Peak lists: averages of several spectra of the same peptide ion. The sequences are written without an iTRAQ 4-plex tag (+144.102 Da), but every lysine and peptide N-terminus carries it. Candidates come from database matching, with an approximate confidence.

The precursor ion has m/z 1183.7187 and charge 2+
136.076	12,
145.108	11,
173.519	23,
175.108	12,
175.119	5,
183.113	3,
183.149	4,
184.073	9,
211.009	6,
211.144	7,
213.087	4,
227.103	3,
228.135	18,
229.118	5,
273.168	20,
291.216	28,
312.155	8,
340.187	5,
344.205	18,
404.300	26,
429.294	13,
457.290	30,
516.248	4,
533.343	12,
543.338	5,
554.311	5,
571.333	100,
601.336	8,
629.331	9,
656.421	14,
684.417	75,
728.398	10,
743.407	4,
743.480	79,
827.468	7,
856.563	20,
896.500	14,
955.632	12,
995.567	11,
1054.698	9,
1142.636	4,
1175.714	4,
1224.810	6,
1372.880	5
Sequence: QALNLPDVFGLVVLPLELK (99%)
Theoretical neutral mass: 2365.4228 Da; Matched intensity: 83%; Cleavages seen: 15 of 18
Assigned peaks: y1 (291.22), y2 (404.30), y3 (533.34), y5 (743.48), y6 (856.56), y7 (955.63), y8 (1054.70), y10 (1224.81), b1 (273.17), b2 (344.21), b3 (457.29), b4 (571.33), b5 (684.42), b7 (896.50), b8 (995.57), b9 (1142.64), b4-NH3 (554.31), a3 (429.29), a4 (543.34), a5 (656.42), int(LP-CO) (183.15), int(LP) (211.14), int(PD) (213.09), int(LN) (228.14), int(PDV) (312.16), int(PLE) (340.19), int(PDVFG) (516.25), int(PDVFGL) (629.33), whole tag (145.11)

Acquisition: The sample material stems from Plasmodium falciparum. These are HCD spectra.